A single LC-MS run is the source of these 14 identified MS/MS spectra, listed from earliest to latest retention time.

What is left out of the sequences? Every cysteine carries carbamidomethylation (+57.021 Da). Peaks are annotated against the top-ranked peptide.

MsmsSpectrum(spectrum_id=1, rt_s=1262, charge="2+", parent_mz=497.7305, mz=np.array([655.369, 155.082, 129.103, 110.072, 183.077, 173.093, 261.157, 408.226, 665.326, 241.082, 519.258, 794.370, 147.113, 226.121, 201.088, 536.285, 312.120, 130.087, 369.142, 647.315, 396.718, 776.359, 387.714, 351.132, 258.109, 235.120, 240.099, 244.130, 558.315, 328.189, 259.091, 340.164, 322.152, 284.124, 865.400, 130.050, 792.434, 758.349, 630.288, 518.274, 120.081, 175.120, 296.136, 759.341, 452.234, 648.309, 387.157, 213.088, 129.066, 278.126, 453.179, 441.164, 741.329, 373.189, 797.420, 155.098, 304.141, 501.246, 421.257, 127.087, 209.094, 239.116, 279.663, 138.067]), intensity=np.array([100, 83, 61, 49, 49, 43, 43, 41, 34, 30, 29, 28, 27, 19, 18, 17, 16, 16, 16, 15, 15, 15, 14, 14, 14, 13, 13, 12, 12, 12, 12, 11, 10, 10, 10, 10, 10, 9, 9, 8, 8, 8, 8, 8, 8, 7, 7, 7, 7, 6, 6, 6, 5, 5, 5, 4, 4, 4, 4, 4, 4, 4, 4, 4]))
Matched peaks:
* 120.081 = imm F
* 129.103 = y1-18
* 130.087 = y1-17
* 147.113 = y1
* 173.093 = a2
* 183.077 = b2-18
* 201.088 = b2
* 244.130 = y2-17
* 261.157 = y2
* 312.120 = b3-18
* 408.226 = y3
* 441.164 = b4-18
* 518.274 = y4-18
* 519.258 = y4-17
* 536.285 = y4
* 647.315 = y5-18
* 665.326 = y5
* 776.359 = y6-18
* 794.370 = y6
* 865.400 = y7
Match: EAEEQFNK 99%
PTMs: none
Measured neutral mass: 993.446 Da

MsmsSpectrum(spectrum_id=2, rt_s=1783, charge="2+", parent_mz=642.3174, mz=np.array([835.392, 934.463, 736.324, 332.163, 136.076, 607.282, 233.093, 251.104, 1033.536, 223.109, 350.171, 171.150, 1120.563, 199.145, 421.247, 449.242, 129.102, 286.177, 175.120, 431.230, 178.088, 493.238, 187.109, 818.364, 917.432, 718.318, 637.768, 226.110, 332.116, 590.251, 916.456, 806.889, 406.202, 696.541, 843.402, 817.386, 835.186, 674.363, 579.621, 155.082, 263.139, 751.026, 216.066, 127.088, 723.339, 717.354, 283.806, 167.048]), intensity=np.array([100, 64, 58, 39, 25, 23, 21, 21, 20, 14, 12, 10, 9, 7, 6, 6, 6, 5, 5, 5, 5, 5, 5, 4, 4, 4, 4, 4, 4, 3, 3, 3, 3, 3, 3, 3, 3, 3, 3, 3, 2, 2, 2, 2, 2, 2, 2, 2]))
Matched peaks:
* 136.076 = imm Y
* 171.150 = internal VV-28
* 175.120 = y1
* 187.109 = internal SV
* 199.145 = internal VV
* 223.109 = a2
* 233.093 = b2-18
* 251.104 = b2
* 286.177 = internal SVV
* 332.163 = b3-18
* 350.171 = b3
* 406.202 = y4
* 421.247 = a4
* 431.230 = b4-18
* 449.242 = b4
* 493.238 = y5
* 590.251 = y6-17
* 607.282 = y6
* 718.318 = y7-18
* 736.324 = y7
* 817.386 = y8-18
* 818.364 = y8-17
* 835.392 = y8
* 916.456 = y9-18
* 917.432 = y9-17
* 934.463 = y9
* 1033.536 = y10
* 1120.563 = y11
Match: YSVVVENSSGSR 99%
PTMs: none
From protein: Titin (TTN, A0ABM5EUM0)
Measured neutral mass: 1282.620 Da

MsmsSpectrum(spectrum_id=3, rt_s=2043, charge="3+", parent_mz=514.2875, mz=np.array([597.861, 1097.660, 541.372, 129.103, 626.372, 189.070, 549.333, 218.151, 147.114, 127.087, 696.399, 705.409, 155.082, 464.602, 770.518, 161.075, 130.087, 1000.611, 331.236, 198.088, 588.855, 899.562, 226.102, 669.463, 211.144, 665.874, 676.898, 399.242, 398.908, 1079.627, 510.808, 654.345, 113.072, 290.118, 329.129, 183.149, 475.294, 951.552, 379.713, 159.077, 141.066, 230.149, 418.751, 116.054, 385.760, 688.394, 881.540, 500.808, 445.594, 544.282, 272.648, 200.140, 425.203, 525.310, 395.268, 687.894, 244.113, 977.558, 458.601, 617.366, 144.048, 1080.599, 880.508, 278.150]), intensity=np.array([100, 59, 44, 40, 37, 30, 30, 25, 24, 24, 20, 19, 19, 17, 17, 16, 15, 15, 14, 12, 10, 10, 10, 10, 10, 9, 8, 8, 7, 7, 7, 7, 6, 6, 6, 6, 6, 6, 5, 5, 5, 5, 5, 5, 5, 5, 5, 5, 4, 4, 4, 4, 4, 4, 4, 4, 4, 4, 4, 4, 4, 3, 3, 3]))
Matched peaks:
* 127.087 = internal GP-28
* 129.103 = y1-18
* 130.087 = y1-17
* 141.066 = internal GT-18
* 147.114 = y1
* 155.082 = internal GP
* 159.077 = internal GT
* 161.075 = a2
* 183.149 = internal PI-28
* 189.070 = b2
* 200.140 = y2-18
* 211.144 = internal PI
* 218.151 = y2
* 230.149 = internal TK
* 290.118 = b3
* 329.129 = b4-18
* 331.236 = y3
* 385.760 = y7^2
* 395.268 = internal PIIA
* 425.203 = internal PPTE
* 500.808 = y9^2
* 541.372 = y5
* 549.333 = y10^2
* 588.855 = y11-18^2
* 597.861 = y11^2
* 617.366 = y12-18^2
* 626.372 = y12^2
* 654.345 = internal PPTETK
* 669.463 = y6
* 676.898 = y13^2
* 696.399 = y14-18^2
* 705.409 = y14^2
* 770.518 = y7
* 899.562 = y8
* 1000.611 = y9
* 1097.660 = y10
Match: MGTGPPTETKPIIAK 99%
PTMs: none
From protein: Titin (TTN, A0ABM5EUM0)
Measured neutral mass: 1539.841 Da

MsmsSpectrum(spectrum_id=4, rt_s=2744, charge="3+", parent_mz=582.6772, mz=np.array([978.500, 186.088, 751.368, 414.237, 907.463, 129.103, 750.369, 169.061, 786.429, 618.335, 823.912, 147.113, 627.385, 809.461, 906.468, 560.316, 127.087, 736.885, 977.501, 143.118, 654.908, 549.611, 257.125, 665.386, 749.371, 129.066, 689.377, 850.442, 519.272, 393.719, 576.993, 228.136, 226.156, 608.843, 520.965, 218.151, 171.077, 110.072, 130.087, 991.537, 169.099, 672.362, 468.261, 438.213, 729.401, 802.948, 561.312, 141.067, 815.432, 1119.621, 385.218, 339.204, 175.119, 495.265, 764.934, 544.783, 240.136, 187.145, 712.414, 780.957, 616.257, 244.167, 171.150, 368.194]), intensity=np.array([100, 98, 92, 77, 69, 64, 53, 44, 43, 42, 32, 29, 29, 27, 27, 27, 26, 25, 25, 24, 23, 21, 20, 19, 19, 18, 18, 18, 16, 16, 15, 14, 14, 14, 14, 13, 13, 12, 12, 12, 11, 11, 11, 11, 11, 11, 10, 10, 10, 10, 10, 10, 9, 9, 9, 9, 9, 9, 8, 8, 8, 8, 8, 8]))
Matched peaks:
* 110.072 = imm H
* 129.103 = y1-18
* 130.087 = y1-17
* 147.113 = y1
* 169.099 = b2-17
* 218.151 = y2
* 339.204 = internal PIQ
* 385.218 = internal DLR
* 438.213 = b4
* 468.261 = b8^2
* 495.265 = b9-17^2
* 520.965 = y14^3
* 560.316 = b10^2
* 576.993 = precursor-17^3
* 608.843 = b11^2
* 627.385 = y6
* 654.908 = y12^2
* 665.386 = b12^2
* 689.377 = b6-18
* 712.414 = y13^2
* 729.401 = b13^2
* 764.934 = b14^2
* 780.957 = y14^2
* 809.461 = y15^2
* 1119.621 = b10
Match: KGHDLRIDAIPIQAAK 99%
PTMs: none
From protein: Nebulin isoform X1 (NEB, A0ABM5F1Q5)
Measured neutral mass: 1745.010 Da

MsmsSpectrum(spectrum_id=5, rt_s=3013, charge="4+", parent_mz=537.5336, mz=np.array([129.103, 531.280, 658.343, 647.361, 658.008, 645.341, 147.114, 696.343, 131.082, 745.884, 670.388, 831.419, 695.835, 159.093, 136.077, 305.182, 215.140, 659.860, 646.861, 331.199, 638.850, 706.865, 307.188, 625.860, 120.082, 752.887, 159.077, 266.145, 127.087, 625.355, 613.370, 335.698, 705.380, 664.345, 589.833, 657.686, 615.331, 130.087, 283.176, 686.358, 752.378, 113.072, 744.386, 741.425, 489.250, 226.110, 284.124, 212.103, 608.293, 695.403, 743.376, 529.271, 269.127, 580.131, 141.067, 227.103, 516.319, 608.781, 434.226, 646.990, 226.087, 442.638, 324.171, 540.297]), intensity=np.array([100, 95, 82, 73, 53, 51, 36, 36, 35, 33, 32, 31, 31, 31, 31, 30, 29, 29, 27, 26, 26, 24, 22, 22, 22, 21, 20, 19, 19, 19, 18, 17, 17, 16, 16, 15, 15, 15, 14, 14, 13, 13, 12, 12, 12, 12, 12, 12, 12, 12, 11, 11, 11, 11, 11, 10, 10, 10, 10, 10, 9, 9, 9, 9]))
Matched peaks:
* 120.082 = imm F
* 129.103 = y1-18
* 130.087 = y1-17
* 131.082 = a2
* 141.067 = b2-18
* 147.114 = y1
* 159.077 = b2
* 266.145 = y5^2
* 269.127 = b3-18
* 284.124 = internal PEG
* 305.182 = y3
* 434.226 = y4
* 529.271 = b5
* 531.280 = y5
* 540.297 = y14^3
* 659.860 = y11^2
* 695.835 = b12^2
* 743.376 = b13-18^2
* 745.884 = y13^2
* 752.378 = b13^2
Match: GTQELKGDERFEIIPEGTK 99%
PTMs: none
From protein: Titin (TTN, A0ABM5EUM0)
Measured neutral mass: 2146.105 Da

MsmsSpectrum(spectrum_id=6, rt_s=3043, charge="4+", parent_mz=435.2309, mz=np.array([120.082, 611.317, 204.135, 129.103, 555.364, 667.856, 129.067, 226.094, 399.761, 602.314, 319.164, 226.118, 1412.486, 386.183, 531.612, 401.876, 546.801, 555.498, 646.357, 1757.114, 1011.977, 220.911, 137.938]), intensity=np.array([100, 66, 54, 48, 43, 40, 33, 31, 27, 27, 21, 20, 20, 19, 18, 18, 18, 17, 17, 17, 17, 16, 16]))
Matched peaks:
* 120.082 = imm F
* 129.103 = y1-18
* 204.135 = y2
* 319.164 = y3
* 386.183 = b3-18
* 546.801 = y9^2
* 602.314 = y10-18^2
* 611.317 = y10^2
* 667.856 = y11^2
Match: QQFLEFRDLNKDGK 90%
PTMs: none
From protein: Reticulocalbin-3 (RCN3, A0A6J0TQ85)
Measured neutral mass: 1736.894 Da

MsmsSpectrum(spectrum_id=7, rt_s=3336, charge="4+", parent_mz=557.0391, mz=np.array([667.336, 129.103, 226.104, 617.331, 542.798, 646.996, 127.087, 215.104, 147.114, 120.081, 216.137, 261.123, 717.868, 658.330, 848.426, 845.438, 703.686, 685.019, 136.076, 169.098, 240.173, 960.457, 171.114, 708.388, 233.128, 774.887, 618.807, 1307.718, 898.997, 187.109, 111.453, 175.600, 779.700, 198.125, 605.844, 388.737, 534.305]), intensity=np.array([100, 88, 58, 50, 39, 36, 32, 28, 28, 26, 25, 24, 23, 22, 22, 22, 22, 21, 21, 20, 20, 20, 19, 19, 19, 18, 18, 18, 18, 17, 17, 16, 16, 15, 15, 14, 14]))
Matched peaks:
* 120.081 = imm F
* 129.103 = y1-18
* 136.076 = imm Y
* 147.114 = y1
* 187.109 = a2
* 215.104 = b2
* 534.305 = y4
* 618.807 = y10^2
* 658.330 = y11-18^2
* 667.336 = y11^2
* 708.388 = y6
* 717.868 = y12^2
* 845.438 = y7
* 960.457 = y8
Match: VDTSKFLTPYLDHSSKMQK 90%
PTMs: none
From protein: Nebulin isoform X1 (NEB, A0ABM5F1Q5)
Measured neutral mass: 2224.127 Da

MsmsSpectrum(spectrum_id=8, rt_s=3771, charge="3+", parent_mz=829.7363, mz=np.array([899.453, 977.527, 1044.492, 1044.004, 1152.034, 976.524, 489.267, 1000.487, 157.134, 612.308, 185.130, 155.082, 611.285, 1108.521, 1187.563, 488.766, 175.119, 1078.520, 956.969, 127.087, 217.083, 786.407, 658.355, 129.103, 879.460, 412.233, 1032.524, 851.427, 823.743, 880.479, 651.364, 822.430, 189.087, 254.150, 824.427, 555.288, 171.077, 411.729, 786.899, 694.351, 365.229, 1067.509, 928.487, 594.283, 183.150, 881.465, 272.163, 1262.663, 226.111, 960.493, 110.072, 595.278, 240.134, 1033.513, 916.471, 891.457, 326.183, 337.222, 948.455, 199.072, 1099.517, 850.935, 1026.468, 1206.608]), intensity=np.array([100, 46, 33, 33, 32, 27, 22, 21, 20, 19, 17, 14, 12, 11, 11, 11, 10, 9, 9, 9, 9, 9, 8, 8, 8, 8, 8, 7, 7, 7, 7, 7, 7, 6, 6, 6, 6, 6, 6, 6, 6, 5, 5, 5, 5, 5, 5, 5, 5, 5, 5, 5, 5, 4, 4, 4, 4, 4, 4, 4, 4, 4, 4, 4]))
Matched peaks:
* 157.134 = a2
* 175.119 = y1
* 185.130 = b2
* 189.087 = internal SE-28
* 199.072 = internal SE-18
* 217.083 = internal SE
* 254.150 = b3-18
* 272.163 = b3
* 658.355 = y6
* 694.351 = y12^2
* 786.407 = y14^2
* 823.743 = precursor-18^3
* 850.935 = y15^2
* 899.453 = y16^2
* 948.455 = y17-17^2
* 956.969 = y17^2
* 1000.487 = y18^2
* 1044.004 = y19^2
* 1099.517 = y20-18^2
* 1108.521 = y20^2
* 1152.034 = y21^2
* 1187.563 = y22^2
Match: LASESSDPEALIQRGCDESPLGR 99%
PTMs: only the fixed ones
From protein: L-fucose dehydrogenase-like (LOC140701287, A0ABM5EI24)
Measured neutral mass: 2486.187 Da

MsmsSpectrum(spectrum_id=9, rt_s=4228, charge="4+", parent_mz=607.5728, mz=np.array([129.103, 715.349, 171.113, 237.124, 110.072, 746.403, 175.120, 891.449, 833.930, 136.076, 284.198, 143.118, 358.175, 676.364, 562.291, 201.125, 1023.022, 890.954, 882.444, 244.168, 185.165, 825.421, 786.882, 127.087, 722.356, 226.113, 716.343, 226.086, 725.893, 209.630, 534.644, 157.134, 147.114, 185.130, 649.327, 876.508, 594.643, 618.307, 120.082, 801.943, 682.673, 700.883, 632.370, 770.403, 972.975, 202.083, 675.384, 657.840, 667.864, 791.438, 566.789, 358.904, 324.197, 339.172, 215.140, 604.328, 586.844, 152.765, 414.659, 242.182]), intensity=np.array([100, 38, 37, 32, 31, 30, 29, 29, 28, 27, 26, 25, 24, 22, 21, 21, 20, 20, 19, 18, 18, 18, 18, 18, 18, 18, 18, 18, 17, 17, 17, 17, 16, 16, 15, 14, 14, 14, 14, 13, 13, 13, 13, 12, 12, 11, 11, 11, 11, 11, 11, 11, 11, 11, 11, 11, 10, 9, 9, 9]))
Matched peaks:
* 120.082 = imm F
* 136.076 = imm Y
* 143.118 = a2
* 171.113 = b2
* 175.120 = y1
* 209.630 = y3^2
* 284.198 = b3
* 676.364 = y11^2
* 725.893 = y12^2
* 825.421 = y14-17^2
* 833.930 = y14^2
* 882.444 = y15-17^2
* 890.954 = y15^2
* 891.449 = y15^2 M+1
Match: VALVTYNSEVTTEIRFADSRR 99%
PTMs: none
Measured neutral mass: 2426.262 Da

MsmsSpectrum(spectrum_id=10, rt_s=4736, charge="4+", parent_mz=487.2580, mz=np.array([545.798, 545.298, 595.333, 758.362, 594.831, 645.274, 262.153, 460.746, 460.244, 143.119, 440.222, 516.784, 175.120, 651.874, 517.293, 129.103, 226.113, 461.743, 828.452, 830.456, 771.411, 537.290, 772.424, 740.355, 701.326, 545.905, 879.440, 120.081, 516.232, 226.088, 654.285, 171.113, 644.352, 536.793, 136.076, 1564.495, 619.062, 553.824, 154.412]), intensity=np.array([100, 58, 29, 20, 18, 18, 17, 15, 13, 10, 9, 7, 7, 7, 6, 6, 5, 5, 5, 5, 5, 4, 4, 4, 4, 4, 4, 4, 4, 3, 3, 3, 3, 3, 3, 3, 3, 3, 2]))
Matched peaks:
* 175.120 = y1
* 262.153 = y2
* 460.244 = y7^2
* 460.746 = y7^2 M+1
* 516.232 = b4
* 516.784 = y8^2
* 545.298 = y9^2
* 594.831 = y10^2
* 645.274 = b5
* 740.355 = b6-18
* 758.362 = b6
* 771.411 = y6-17
Match: KEEEELVGLMQRIESR 99%
PTMs: none
From protein: Troponin T, slow skeletal muscle (TNNT1, A0ABM5GQ14)
Measured neutral mass: 1945.003 Da

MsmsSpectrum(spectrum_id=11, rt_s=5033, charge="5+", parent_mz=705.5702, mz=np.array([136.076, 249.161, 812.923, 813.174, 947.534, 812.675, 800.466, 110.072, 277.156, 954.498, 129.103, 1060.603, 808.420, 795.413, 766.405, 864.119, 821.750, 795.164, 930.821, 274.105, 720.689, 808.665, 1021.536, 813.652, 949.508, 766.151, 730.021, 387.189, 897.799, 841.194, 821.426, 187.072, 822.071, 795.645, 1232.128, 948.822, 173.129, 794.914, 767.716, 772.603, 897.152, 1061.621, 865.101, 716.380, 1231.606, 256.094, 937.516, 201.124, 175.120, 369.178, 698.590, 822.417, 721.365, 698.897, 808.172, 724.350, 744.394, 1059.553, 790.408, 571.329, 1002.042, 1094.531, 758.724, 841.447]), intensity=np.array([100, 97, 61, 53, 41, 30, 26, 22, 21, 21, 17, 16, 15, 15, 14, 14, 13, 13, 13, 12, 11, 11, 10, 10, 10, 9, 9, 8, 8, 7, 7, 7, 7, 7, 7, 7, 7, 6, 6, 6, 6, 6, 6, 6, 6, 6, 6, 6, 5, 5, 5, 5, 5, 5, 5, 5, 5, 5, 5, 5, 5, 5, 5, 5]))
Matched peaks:
* 110.072 = imm H
* 136.076 = imm Y
* 173.129 = internal SL-28
* 175.120 = y1
* 187.072 = internal AD
* 201.124 = internal SL
* 249.161 = a2
* 256.094 = internal ADS-18
* 274.105 = internal ADS
* 277.156 = b2
* 387.189 = internal IADS
* 800.466 = y7
* 821.426 = y21^3
* 822.071 = b22^3
* 864.119 = y22^3
* 897.152 = y23^3
* 930.821 = y24^3
* 937.516 = y16^2
* 947.534 = y8
* 954.498 = y25^3
* 1059.553 = y28^3
* 1060.603 = y9
* 1231.606 = y21^2
Match: YIADSLATVKANCDQYKQIGSHLFGNELIVR 90%
PTMs: only the fixed ones
From protein: Alpha-fetoprotein-like (LOC110089918, A0A6J0V7Y0)
Measured neutral mass: 3522.815 Da

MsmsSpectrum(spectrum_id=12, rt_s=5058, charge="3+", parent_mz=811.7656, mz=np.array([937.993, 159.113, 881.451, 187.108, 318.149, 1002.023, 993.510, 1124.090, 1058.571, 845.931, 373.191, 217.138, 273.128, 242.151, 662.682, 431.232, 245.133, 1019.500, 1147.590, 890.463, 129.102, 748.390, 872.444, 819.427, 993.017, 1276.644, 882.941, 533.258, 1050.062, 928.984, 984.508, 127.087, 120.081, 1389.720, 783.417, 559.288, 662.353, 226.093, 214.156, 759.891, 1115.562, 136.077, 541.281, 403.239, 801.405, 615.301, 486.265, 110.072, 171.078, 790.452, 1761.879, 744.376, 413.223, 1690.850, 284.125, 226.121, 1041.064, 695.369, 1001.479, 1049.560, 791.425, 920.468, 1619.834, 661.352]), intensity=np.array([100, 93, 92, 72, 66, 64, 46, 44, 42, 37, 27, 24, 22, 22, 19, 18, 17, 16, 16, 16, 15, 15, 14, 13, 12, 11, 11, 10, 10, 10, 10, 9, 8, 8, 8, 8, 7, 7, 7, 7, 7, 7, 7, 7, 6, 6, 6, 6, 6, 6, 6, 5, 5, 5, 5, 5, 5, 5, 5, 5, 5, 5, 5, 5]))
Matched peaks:
* 129.102 = y1-18
* 159.113 = a2
* 187.108 = b2
* 214.156 = internal LQ-28
* 217.138 = internal ML-28
* 242.151 = internal LQ
* 245.133 = internal ML
* 318.149 = b3
* 373.191 = internal MLQ
* 403.239 = a4
* 413.223 = b4-18
* 431.232 = b4
* 533.258 = y4
* 541.281 = b5-18
* 559.288 = b5
* 661.352 = y5
* 695.369 = y12^2
* 748.390 = y6
* 759.891 = y13^2
* 801.405 = y7-18
* 819.427 = y7
* 845.931 = y15^2
* 872.444 = y8-18
* 881.451 = y16^2
* 890.463 = y8
* 928.984 = y17-18^2
* 937.993 = y17^2
* 993.017 = y18-18^2
* 993.510 = y18-17^2
* 1001.479 = y9-18
* 1002.023 = y18^2
* 1019.500 = y9
* 1049.560 = y19-18^2
* 1050.062 = y19-17^2
* 1058.571 = y19^2
* 1115.562 = y20-17^2
* 1124.090 = y20^2
* 1147.590 = y10
* 1276.644 = y11
* 1389.720 = y12
* 1619.834 = y14
* 1690.850 = y15
* 1761.879 = y16
Match: SVMLQIAATELEKEAASKEQEK 90%
PTMs: none
From protein: Troponin I, fast skeletal muscle (TNNI2, A0ABM5F8N1)
Measured neutral mass: 2432.275 Da

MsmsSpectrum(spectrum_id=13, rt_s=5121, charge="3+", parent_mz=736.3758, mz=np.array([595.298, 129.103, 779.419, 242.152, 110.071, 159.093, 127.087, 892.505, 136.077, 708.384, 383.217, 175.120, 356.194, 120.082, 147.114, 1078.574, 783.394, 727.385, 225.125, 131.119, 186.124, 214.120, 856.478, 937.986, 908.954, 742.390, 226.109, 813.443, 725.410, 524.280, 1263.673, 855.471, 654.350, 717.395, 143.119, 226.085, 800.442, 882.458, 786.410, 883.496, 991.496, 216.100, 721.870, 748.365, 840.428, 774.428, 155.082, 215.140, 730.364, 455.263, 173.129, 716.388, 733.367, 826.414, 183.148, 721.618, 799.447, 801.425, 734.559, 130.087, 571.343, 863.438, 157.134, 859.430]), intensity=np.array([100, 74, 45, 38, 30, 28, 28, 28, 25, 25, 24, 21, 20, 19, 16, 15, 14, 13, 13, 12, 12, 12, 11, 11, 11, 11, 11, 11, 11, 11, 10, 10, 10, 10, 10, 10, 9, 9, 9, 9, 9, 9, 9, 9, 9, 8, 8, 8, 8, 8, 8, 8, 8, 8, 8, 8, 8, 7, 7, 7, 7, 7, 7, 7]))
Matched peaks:
* 110.071 = imm H
* 159.093 = imm W
* 175.120 = y1
* 186.124 = internal NV-28
* 214.120 = internal NV
* 225.125 = b2-17
* 242.152 = b2
* 356.194 = b3
* 383.217 = y3
* 455.263 = b4
* 595.298 = y5
* 708.384 = y6
* 730.364 = precursor-18^3
* 779.419 = y7
* 892.505 = y8
* 1078.574 = y9
* 1263.673 = y11
Match: IQNVAGETMGQWLAIPDHAR 99%
PTMs: none
From protein: Enoyl-CoA delta isomerase 1, mitochondrial (ECI1, A0ABM5EZI3)
Measured neutral mass: 2206.106 Da

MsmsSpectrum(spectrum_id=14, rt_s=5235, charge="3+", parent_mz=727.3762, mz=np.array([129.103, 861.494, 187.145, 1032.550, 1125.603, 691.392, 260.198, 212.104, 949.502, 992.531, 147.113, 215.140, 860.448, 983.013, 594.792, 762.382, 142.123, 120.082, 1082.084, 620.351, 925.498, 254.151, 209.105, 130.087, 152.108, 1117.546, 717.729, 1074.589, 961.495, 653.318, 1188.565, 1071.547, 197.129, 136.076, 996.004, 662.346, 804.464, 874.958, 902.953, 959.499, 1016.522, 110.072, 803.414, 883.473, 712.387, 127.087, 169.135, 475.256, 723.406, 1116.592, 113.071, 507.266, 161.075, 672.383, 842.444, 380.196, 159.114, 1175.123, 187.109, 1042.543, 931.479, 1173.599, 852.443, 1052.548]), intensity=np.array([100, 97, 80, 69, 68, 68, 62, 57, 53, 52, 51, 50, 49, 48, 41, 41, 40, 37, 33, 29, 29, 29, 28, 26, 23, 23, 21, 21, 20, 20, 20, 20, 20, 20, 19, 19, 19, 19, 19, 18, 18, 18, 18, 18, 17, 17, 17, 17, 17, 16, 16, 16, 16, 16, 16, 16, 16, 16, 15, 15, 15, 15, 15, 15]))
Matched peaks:
* 120.082 = imm F
* 507.266 = y4
* 594.792 = b11^2
* 620.351 = y5
* 691.392 = y6
* 762.382 = b6
* 804.464 = y7
* 861.494 = y8
* 992.531 = y9
* 1117.546 = b10
* 1188.565 = b11
Match: SLRFEEPSGNAMGIAINFAR 90%
PTMs: none
From protein: Collagen alpha-1(VII) chain isoform X1 (COL7A1, A0ABM5FJS4)
Measured neutral mass: 2179.107 Da

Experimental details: Species in the dataset: Anolis carolinensis and Pogona vitticeps. The sample: material: back skin. Proteolytic enzyme: trypsin. Note that the data were acquired on Orbitrap Exploris 480 with HCD fragmentation.